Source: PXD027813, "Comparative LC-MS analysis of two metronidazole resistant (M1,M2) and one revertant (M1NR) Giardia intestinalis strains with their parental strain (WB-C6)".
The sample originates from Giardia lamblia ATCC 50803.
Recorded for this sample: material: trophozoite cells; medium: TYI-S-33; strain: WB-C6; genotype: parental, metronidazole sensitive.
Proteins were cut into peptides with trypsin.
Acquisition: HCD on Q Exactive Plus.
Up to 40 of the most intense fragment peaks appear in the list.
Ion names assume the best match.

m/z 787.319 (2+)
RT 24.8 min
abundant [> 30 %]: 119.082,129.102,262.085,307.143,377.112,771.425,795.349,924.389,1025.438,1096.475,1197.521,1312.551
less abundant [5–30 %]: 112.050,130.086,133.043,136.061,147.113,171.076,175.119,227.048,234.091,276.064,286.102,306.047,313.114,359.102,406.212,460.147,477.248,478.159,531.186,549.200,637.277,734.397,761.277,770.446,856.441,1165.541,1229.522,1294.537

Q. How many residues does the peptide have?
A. It has 14 residues.

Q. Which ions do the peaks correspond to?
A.
* 147.11 = y1
* 307.14 = y2
* 406.21 = y3
* 477.25 = y4
* 637.28 = y5
* 795.35 = y7
* 924.39 = y8
* 1025.44 = y9
* 1096.48 = y10
* 1197.52 = y11
* 1312.55 = y12
* 262.09 = b2
* 377.11 = b3
* 478.16 = b4
* 549.20 = b5
* 129.10 = y1-H2O
* 130.09 = y1-NH3
* 1294.54 = y12-H2O
* 359.10 = b3-H2O
* 460.15 = b4-H2O
* 531.19 = b5-H2O
* 761.28 = b7-H2O
* 234.09 = a2
* 276.06 = internal-C[+57.0215]D
* 133.04 = imm. C(cam)

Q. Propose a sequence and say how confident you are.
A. TC[+57.0215]DTATEGTC[+57.0215]AVC[+57.0215]K
Match confidence: very high, 99%
Also possible: n/a

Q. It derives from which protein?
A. High cysteine membrane protein Group 6 (GL50803_0015250, A8BP35, Giardia intestinalis), residues 128 to 141.